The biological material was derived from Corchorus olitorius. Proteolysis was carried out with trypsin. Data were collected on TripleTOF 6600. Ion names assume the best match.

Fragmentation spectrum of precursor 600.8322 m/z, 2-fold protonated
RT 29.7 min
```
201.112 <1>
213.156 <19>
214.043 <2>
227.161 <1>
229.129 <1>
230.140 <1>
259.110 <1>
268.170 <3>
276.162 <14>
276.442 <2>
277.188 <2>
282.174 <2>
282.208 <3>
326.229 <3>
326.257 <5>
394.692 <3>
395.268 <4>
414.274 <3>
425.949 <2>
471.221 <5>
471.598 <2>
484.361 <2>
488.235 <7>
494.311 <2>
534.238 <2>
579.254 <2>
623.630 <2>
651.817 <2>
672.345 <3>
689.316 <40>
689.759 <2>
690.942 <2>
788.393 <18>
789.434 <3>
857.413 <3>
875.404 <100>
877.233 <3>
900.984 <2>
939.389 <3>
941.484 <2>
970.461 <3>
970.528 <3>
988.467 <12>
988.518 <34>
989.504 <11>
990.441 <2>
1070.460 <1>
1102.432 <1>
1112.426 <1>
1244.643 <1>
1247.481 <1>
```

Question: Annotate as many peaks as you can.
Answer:
y8+: 875.40
y6+: 689.32
y9+: 988.52
b2+: 213.16
y7+: 788.39
y2+: 276.16
y4+: 488.24
y4-NH3+: 471.22
b4-H2O+: 395.27
y9-H2O+: 970.46
y8-H2O+: 857.41
b3+: 326.23
y7++: 394.69
b5-H2O+: 494.31

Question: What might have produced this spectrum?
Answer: VILSVSNPDTR
Est. probability: 99%

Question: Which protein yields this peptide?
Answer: ERBB-3 BINDING PROTEIN 1 (COLO4_03383, A0A1R3KYR9), residues 198 to 208.

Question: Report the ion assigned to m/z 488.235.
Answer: The peak at m/z 488.235 is assigned to y4+, which represents the last 4 residues (PDTR), charge 1+.